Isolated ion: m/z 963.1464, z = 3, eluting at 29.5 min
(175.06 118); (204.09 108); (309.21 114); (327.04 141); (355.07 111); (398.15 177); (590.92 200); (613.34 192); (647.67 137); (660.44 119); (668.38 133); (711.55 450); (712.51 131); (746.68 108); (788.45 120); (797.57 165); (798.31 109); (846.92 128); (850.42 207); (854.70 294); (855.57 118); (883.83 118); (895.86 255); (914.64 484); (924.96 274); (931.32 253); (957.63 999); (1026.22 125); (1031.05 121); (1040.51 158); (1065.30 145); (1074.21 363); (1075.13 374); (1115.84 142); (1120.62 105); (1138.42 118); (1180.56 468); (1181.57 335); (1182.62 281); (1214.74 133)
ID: [Gln->pyro-Glu]-QSQAQSKPTTPEKAELPNGDHAQSGLGK
Assignment confidence: strong, 90%
Modifications: cyclisation to pyroglutamate on the N-terminus | Calculated mass: 2886.4108 Da | Mass error: +2.3 ppm | Share of listed intensity explained: 47% | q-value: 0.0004 | Protein match: Brefeldin A-inhibited guanine nucleotide-exchange protein 2 (Arfgef2, A2A5R2) | Species: Mus musculus
Assignments: [(204.09, "y2"), (660.44, "y7"), (797.57, "y8"), (1180.56, "y12"), (590.92, "y12²⁺"), (711.55, "y14²⁺"), (924.96, "y18²⁺"), (1074.21, "y21²⁺"), (1138.42, "y22²⁺"), (327.04, "b3"), (398.15, "b4"), (613.34, "b6"), (1040.51, "b10"), (798.31, "b15²⁺"), (914.64, "b27³⁺"), (309.21, "b3-H2O"), (1120.62, "b11-NH3"), (854.70, "b16²⁺ or y25³⁺")]

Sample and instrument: The sample was taken from Mus musculus. Protein cleavage by trypsin. Instrument and fragmentation method: Orbitrap Fusion, HCD. Fragment masses are of low resolution, good to about 0.5 m/z.